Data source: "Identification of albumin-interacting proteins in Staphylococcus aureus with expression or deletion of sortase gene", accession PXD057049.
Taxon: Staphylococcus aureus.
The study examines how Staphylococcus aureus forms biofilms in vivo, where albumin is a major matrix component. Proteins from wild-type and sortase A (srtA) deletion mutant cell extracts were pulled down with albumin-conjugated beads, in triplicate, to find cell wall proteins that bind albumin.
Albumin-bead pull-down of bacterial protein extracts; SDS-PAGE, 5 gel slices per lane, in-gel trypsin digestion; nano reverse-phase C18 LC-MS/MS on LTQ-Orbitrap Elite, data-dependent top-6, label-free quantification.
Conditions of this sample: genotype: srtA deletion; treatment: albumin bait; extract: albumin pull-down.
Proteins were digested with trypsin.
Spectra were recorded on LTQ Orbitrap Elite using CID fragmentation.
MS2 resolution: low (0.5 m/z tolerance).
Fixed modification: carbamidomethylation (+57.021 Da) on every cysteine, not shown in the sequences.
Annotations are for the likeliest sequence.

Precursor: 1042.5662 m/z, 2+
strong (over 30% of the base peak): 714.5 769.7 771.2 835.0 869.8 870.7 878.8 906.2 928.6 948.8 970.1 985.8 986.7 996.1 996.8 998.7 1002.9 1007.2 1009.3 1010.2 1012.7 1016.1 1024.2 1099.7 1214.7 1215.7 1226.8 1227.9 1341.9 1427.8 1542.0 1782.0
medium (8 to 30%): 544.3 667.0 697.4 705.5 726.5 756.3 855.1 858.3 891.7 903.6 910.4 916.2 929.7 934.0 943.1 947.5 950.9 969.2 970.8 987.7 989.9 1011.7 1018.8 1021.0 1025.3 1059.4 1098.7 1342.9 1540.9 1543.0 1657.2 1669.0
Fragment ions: 870.7 -> y8, 985.8 -> y9 +D, 1098.7 -> y10 +L, 1226.8 -> y11 +K, 1341.9 -> y12 +D, 1542.0 -> y14 +SI, 1657.2 -> y15 +D, 878.8 -> y16^2 +V, 943.1 -> y17^2 +E, 1007.2 -> y18^2 +Q, 1099.7 -> b10, 1214.7 -> b11 +D, 1427.8 -> b13 +NV, 714.5 -> b13^2, 1540.9 -> b14 +I, 1669.0 -> b15 +Q, 835.0 -> b15^2, 1782.0 -> b16 +I, 891.7 -> b16^2, 726.5 -> b7-17, 986.7 -> y9 iso1, 1215.7 -> b11 iso1, 1227.9 -> y11 iso1, 1342.9 -> y12 iso1, 1543.0 -> y14 iso1
ID: AQEVDSIDKLDNVIQIVGK
Confidence: near certain
Close rivals: none
Modifications: none; Calculated mass: 2083.1161 Da; Error: +0.8 ppm; Intensity explained: 43%; Precursor neutral mass: 2083.118 Da